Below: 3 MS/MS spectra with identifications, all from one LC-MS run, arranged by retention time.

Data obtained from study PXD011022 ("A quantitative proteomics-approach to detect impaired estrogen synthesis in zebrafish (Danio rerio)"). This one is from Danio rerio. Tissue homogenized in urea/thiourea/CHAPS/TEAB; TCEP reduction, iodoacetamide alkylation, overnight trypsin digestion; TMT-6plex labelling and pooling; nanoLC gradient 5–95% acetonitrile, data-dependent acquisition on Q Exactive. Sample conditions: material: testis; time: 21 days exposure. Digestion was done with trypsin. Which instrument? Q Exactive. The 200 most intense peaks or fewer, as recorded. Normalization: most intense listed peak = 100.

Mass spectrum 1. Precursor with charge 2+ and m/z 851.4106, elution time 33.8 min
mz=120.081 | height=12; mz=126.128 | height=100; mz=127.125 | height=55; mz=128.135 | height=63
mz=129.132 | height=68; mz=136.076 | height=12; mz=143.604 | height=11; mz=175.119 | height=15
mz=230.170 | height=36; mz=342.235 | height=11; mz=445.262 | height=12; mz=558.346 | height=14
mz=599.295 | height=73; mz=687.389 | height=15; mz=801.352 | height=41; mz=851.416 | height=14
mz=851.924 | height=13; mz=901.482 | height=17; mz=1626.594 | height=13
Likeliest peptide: (+229.16)-SAGLEVDSDFGGYR [0.90]
Peak identities:
120.081 imm F
126.128 reporter
127.125 reporter
128.135 reporter
129.132 reporter
136.076 imm Y
175.119 y1
230.170 cleaved tag
445.262 b3
558.346 b4
599.295 y5
687.389 b5
801.352 y7
851.416 parent 2+
851.924 parent 2+ M+1
901.482 b7

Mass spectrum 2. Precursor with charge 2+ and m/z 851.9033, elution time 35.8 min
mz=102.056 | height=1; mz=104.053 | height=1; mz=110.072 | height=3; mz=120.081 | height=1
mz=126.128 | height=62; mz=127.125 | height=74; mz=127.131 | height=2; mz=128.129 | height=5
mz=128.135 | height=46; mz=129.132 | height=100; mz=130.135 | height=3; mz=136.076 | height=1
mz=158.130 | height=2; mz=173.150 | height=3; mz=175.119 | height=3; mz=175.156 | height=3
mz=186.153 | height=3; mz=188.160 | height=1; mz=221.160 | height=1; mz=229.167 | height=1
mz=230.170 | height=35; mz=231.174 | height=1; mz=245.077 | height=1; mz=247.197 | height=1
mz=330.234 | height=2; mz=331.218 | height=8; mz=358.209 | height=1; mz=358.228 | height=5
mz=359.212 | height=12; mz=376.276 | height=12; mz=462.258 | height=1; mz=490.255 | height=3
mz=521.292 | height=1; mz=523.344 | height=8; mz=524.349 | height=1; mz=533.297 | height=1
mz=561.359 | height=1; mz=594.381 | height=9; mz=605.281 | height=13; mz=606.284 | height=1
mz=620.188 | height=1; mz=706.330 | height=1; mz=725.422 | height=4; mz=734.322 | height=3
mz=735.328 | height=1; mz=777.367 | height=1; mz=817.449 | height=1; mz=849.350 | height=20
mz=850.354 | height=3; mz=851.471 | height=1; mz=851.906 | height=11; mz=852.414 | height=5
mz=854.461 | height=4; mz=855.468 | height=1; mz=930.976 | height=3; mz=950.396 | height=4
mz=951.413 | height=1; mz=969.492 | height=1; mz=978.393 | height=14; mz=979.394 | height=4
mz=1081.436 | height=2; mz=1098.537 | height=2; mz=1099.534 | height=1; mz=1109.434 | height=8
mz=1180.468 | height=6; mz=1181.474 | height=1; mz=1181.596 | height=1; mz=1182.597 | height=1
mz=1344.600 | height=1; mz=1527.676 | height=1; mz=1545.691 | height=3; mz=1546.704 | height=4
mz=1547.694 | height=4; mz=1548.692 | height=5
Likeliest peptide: (+229.16)-EMDEDEMAFK(+229.16) [0.99]
Peak identities:
102.056 imm E
104.053 imm M
120.081 imm F
126.128 reporter
127.125 reporter
127.131 reporter
128.129 reporter
128.135 reporter
129.132 reporter
130.135 reporter
230.170 cleaved tag
231.174 cleaved tag M+1
245.077 internal-DE
331.218 a1
359.212 b1
376.276 y1
462.258 a2
490.255 b2
523.344 y2
524.349 y2 M+1
594.381 y3
605.281 b3
606.284 b3 M+1
706.330 a4
725.422 y4
734.322 b4
735.328 b4 M+1
849.350 b5
850.354 b5 M+1
851.906 parent 2+
852.414 parent 2+ M+1
854.461 y5
855.468 y5 M+1
950.396 a6
969.492 y6
978.393 b6
979.394 b6 M+1
1081.436 a7
1098.537 y7
1099.534 y7 M+1
1109.434 b7
1180.468 b8
1181.474 b8 M+1
1344.600 y9

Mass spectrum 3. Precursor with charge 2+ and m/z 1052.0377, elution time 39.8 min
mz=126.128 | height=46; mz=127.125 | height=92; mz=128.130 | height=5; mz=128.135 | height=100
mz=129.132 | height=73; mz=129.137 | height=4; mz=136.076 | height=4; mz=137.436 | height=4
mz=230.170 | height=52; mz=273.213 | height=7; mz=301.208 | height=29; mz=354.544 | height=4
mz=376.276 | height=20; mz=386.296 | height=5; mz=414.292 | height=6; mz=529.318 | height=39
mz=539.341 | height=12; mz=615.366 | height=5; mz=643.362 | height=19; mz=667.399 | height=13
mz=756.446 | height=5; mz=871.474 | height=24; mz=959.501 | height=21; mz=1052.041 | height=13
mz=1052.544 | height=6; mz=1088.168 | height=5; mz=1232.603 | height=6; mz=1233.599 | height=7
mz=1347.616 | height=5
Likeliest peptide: (+229.16)-ALDNLDGTDYEQYK(+229.16) [0.90]
Peak identities:
126.128 reporter
127.125 reporter
128.130 reporter
128.135 reporter
129.132 reporter
129.137 reporter
136.076 imm Y
230.170 cleaved tag
273.213 a1
301.208 b1
376.276 y1
386.296 a2
414.292 b2
529.318 b3
539.341 y2
615.366 a4
643.362 b4
667.399 y3
756.446 b5
871.474 b6
959.501 y5
1052.041 parent 2+
1052.544 parent 2+ M+1
1232.603 y8
1233.599 y8 M+1